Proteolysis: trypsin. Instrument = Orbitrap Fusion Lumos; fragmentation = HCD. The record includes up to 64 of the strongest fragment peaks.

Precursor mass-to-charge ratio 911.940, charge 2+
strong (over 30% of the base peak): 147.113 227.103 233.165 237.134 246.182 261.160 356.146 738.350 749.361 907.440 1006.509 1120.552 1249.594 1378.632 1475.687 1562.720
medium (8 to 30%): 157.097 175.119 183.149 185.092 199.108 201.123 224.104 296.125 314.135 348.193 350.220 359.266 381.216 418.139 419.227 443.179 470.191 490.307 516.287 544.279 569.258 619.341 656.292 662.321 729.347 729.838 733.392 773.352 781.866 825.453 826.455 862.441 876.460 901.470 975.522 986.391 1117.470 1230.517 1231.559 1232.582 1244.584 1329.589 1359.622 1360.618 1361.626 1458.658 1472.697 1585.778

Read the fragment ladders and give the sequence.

Precursor m/z 911.940 at 2+ works out to 1821.865 Da neutral mass.

Reading the y ions from the C-terminus, with water plus a proton (19.018) as the start:
y1 147.113: +128.095 = K
y2 246.182: +99.069 = V
y3 359.266: +113.084 = L/I
y4 490.307: +131.041 = M
y6 733.392: +243.085 = a gap that may be D + Q, or E + N, or G + W (this step gives no order)
y(n) 907.440: +174.048 = maybe S + S
y(n) 1006.509: +99.069 = V
y(n) 1120.552: +114.043 = N
y(n) 1249.594: +129.042 = E
y(n) 1378.632: +129.038 = E
y(n) 1475.687: +97.055 = P
y(n) 1562.720: +87.033 = S
What remains between the final y ion and the whole peptide (MH+)? 260.15 = a gap that may be F + L/I (this step gives no order)

b series, read from the N-terminus, beginning at a proton (1.007):
b2 261.160: +260.153 = a gap that may be F + L/I (this step gives no order)
b3 348.193: +87.033 = S

What the steps support is {260.153}SPEENV{174.048}{243.085}MLVK; they leave the rest open. Read L as L or I.

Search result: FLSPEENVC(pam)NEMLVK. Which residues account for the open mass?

260.153 = FL (calculated 260.152)
174.048 = C(pam) (calculated 174.046)
243.085 = NE (calculated 243.086)
Its calculated mass is 1821.864 Da, and the precursor gives 1821.865.

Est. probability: 90%
What each peak is:
147.113,y1
246.182,y2
359.266,y3
490.307,y4
733.392,y6
907.440,y7
1006.509,y8
1120.552,y9
1249.594,y10
1378.632,y11
1475.687,y12
738.350,y12++
1562.720,y13
781.866,y13++
261.160,b2
348.193,b3
1360.618,y11-H2O
1458.658,y12-NH3
729.347,y12-H2O++
729.838,y12-NH3++
773.352,y13-NH3++
233.165,a2
157.097,internal SP-CO
185.092,internal SP
199.108,internal PE-CO
201.123,internal LS
227.103,internal PE
296.125,internal SPE-H2O
314.135,internal SPE
356.146,internal PEE
418.139,internal C(pam)NE
443.179,internal SPEE
470.191,internal PEEN
569.258,internal PEENV
1361.626,y11-H2O 13C